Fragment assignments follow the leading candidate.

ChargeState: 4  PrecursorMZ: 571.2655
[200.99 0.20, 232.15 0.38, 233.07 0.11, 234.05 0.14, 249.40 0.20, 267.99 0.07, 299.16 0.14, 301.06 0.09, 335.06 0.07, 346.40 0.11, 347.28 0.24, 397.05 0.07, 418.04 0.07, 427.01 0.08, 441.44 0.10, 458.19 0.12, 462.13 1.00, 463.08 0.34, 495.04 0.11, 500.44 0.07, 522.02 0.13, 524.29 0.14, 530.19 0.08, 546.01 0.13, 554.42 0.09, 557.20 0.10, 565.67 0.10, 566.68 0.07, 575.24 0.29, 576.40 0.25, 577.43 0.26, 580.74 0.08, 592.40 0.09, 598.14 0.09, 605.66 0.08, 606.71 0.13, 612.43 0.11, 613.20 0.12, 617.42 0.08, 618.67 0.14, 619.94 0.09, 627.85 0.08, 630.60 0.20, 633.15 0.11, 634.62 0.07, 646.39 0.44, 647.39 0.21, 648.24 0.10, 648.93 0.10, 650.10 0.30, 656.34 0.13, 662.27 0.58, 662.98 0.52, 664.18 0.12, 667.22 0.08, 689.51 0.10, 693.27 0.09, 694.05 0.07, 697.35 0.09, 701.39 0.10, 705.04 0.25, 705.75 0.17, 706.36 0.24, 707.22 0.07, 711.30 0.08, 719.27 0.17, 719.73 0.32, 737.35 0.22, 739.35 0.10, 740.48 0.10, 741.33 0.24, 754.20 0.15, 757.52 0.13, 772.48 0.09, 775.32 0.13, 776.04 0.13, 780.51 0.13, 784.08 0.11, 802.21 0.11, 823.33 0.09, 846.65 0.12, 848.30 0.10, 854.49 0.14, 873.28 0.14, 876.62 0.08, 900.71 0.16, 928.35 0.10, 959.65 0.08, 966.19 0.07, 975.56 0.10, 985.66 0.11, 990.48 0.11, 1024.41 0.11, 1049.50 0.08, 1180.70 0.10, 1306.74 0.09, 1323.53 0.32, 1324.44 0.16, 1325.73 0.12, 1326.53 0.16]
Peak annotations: 462.13 (y4), 662.27 (b11 2+), 646.39 (y6), 232.15 (y2), 463.08 (y4 isotope), 1323.53 (b11), 575.24 (y5), 347.28 (y3), 647.39 (y6 isotope), 1324.44 (b11 isotope), 854.49 (b15 2+), 775.32 (y7), 990.48 (b8-H2O), 711.30 (y13 2+)
Hits:
1) LYMEARPM[Oxidation]EEGLAEAIDDGR, 65%
2) LYM[Oxidation]EARPMEEGLAEAIDDGR, 30%
Protein's organism: Arabidopsis thaliana | Precursor neutral mass: 2281.033 Da

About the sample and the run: Organism of origin: Arabidopsis thaliana. Experimental condition: genotype: DCS5 overexpression (YFP tag); treatment: immunoprecipitation bait DCS5 (YFP tag). The sample was digested using trypsin. Acquisition details: instrument Orbitrap Fusion, fragmentation HCD. Fragment masses are of low resolution, good to about 0.5 m/z.